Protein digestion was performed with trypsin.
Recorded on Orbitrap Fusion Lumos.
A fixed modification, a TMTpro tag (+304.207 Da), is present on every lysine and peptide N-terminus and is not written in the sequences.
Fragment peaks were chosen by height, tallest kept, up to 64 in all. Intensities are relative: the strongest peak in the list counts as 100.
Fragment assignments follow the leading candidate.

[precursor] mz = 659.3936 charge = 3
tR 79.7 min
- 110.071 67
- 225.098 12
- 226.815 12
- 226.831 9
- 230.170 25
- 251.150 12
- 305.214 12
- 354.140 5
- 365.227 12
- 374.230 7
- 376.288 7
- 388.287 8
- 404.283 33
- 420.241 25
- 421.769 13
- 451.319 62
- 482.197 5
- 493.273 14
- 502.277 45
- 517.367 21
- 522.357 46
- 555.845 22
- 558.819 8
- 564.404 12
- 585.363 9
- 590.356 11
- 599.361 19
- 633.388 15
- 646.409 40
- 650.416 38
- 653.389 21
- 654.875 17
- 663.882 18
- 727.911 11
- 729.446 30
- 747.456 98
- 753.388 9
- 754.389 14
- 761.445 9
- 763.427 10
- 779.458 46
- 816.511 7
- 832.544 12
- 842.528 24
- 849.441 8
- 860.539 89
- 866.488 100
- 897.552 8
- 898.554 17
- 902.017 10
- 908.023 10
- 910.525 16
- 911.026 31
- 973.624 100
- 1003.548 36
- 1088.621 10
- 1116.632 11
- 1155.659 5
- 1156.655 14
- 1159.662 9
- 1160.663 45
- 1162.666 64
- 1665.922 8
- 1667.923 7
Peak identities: y1 +K = 451.319, y2 +A = 522.357, y3 +Q = 650.416, y4 +E = 779.458, y5 +S = 866.488, y6 +H = 1003.548, y6²⁺ = 502.277, y7 +L = 1116.632, y7²⁺ = 558.819, b1 +V = 404.283, b2 +L = 517.367, b3 +E = 646.409, b4 +T = 747.456, b5 +I = 860.539, b6 +L = 973.624, b7²⁺ +H = 555.845, b8²⁺ +S = 599.361, b9²⁺ +E = 663.882, b10²⁺ +Q = 727.911, b11²⁺ +A = 763.427, y3-NH3 = 633.388, y4-H2O = 761.445, y6-H2O²⁺ = 493.273, b4-H2O = 729.446, b5-H2O = 842.528, b8-H2O²⁺ = 590.356, b9-H2O²⁺ = 654.875, a1 = 376.288, a5 = 832.544, prec-H2O³⁺ = 653.389, int. HS = 225.098, int. LH = 251.150, int. HSE = 354.140, int. HSEQ = 482.197, imm. H = 110.071, intact tag = 305.214
Ranking:
* VLETILHSEQAK (99%)
Mods: only the fixed ones
Chemical formula: C76[13C]14H152N18[15N]4O26
Matched intensity: 73%
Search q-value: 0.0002